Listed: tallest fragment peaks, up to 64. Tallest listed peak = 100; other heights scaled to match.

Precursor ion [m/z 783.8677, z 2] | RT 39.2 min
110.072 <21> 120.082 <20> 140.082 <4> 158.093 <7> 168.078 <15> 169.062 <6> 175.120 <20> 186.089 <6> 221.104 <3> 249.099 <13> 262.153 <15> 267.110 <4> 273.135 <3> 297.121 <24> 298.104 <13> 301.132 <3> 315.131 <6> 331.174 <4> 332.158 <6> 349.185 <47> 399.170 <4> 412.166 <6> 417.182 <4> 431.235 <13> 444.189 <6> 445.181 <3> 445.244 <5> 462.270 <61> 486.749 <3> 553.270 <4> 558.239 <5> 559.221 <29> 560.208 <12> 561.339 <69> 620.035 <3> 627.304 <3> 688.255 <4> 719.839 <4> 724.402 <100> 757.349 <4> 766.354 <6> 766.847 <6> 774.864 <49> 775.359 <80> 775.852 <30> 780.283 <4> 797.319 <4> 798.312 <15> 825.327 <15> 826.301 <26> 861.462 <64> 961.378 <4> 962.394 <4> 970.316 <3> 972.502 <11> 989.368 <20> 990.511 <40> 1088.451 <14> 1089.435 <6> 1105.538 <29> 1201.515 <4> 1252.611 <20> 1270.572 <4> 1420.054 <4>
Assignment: QGQ(+0.98)FDEHYVLSSR - 99%
Calculated monoisotopic mass: 1565.7110 Da
Precursor error: +6.3 ppm
Share of listed intensity explained: 86%
Protein: Creatine kinase S-type, mitochondrial (CKMT2, P17540)
Residues: 152-164
Protein's organism: Homo sapiens
Neutral mass: 1565.721 Da
Residues whose order the peaks leave open: none
Ion assignments: 110.072 H immonium, 120.082 F immonium, 158.093 a2, 168.078 b2-H2O, 169.062 b2-NH3, 175.120 y1, 186.089 b2, 249.099 internal-EH-H2O, 262.153 y2, 267.110 internal-EH, 273.135 internal-HY-CO, 297.121 b3-H2O, 298.104 b3-NH3, 301.132 internal-HY, 315.131 b3, 331.174 y3-H2O, 332.158 y3-NH3, 349.185 y3, 431.235 y7++, 444.189 b4-H2O, 445.244 y4-NH3, 462.270 y4, 486.749 y8-H2O++, 553.270 y9++, 559.221 b5-H2O, 560.208 b5-NH3, 561.339 y5, 688.255 b6-H2O, 719.839 y12++, 724.402 y6, 774.864 prec-H2O++, 775.359 prec-NH3++, 825.327 b7-H2O, 826.301 b7-NH3, 861.462 y7, 972.502 y8-H2O, 989.368 b8-NH3, 990.511 y8, 1105.538 y9, 1201.515 b10-NH3, 1252.611 y10

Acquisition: The origin of the sample is Homo sapiens. Which fragmentation method? HCD.